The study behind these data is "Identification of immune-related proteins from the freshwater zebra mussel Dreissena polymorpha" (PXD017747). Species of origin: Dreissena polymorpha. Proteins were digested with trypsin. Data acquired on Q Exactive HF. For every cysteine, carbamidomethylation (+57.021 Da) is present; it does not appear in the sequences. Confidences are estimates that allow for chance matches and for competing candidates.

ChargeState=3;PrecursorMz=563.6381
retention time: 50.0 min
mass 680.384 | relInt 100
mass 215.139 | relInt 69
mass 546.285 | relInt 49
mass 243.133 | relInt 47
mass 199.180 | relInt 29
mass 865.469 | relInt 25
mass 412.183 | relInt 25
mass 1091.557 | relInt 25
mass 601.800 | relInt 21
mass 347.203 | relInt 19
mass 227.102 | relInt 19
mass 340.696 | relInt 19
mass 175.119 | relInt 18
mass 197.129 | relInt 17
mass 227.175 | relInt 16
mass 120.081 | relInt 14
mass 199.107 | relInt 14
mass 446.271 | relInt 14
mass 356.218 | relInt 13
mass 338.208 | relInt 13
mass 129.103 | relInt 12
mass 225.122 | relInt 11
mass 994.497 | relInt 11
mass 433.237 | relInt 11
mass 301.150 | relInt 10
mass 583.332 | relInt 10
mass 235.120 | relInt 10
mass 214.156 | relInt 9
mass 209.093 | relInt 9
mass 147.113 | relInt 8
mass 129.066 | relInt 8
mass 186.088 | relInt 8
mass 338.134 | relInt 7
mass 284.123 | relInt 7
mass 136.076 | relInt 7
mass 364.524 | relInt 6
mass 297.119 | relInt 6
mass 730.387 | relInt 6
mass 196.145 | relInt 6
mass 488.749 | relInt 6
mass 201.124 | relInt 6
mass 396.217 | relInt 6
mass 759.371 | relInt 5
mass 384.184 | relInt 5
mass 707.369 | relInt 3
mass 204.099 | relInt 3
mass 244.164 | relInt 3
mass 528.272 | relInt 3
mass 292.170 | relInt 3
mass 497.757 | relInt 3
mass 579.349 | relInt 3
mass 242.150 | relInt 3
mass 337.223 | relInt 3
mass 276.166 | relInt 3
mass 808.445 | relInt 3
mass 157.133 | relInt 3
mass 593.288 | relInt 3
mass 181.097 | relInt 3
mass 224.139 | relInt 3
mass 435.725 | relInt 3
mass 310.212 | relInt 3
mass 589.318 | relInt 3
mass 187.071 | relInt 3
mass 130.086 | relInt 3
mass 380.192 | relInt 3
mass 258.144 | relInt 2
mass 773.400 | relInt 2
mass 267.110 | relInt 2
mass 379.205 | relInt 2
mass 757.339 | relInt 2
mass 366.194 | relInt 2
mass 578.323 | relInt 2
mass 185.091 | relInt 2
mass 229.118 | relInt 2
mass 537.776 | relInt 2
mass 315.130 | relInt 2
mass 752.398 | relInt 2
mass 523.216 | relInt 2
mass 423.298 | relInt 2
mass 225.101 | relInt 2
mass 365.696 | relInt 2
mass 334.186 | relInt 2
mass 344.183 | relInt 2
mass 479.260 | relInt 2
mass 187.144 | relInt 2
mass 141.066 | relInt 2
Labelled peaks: y1 = 175.119, int GQ = 186.088, int EG = 187.071, int EP-CO = 199.107, int LL-CO = 199.180, int EP-H2O = 209.093, a2 = 215.139, b2-H2O = 225.122, int EP = 227.102, int LL = 227.175, int PH = 235.120, b2 = 243.133, y2 = 276.166, int PEG = 284.123, y5++ = 292.170, int EGQ-H2O = 297.119, int EGQ = 315.130, int PHV = 334.186, b3-H2O = 338.208, y6++ = 340.696, y3 = 347.203, b3 = 356.218, y7-NH3++ = 396.217, int PEGQ = 412.183, y8++ = 433.237, y4 = 446.271, y9-H2O++ = 488.749, y9++ = 497.757, y10-NH3++ = 537.776, y10++ = 546.285, y5 = 583.332, y11-H2O++ = 601.800, y6 = 680.384, b13++ = 707.369, y7 = 808.445, y8 = 865.469, y9 = 994.497, y10 = 1091.557
Proposed peptide: Q(deam)LLIEPEGQPHVATR (65%) / QLLIEPEGQPHVATR picked at isotope +1 (30%)
Measured neutral mass: 1687.892 Da